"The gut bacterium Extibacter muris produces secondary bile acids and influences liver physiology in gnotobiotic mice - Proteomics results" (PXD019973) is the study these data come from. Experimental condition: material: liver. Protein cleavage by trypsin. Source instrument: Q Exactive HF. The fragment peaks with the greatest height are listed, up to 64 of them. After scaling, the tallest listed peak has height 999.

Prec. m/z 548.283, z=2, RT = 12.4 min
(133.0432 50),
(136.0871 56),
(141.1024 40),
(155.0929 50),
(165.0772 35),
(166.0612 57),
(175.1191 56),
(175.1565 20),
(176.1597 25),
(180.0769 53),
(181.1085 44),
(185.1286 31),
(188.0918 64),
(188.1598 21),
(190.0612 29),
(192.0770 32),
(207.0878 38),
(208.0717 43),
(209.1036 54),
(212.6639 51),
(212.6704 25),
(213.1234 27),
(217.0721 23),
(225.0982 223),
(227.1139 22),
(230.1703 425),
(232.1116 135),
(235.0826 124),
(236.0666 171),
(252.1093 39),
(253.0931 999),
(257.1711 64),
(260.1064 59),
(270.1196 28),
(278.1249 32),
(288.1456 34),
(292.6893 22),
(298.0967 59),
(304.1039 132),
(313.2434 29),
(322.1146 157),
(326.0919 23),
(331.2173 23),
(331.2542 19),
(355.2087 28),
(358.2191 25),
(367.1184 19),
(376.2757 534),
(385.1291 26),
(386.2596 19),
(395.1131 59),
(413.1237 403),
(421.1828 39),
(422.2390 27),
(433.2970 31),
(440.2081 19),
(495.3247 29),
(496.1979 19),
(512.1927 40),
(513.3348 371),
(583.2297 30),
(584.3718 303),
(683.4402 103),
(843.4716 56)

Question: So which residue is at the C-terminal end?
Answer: K, lysine.

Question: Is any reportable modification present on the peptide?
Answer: Yes, the peptide has carbamidomethylation on C3 and a TMT 6/10/11-plex tag on K7.

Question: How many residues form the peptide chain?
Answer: Residues: 7.

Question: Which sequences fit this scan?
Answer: DHC[Carbamidomethyl]VAHK[TMT6plex] (98%)

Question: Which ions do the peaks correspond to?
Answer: {"b2": 253.09, "y1": 376.28, "cleaved tag": 230.17, "b3": 413.12, "y2": 513.33, "y3": 584.37, "a2": 225.10, "internal-C[Carbamidomethyl]V-CO": 232.11, "b2-H2O": 235.08, "y4": 683.44, "b3-H2O": 395.11, "internal-HC[Carbamidomethyl]": 298.10, "internal-C[Carbamidomethyl]V": 260.11, "y5": 843.47, "internal-AH": 209.10, "immonium C(cam)": 133.04, "internal-AH-CO": 181.11, "b4": 512.19, "b5": 583.23, "y2-H2O": 495.32, "y5(2+)": 422.24, "a3": 385.13}

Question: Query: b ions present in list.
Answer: b2, b3, b4 and b5.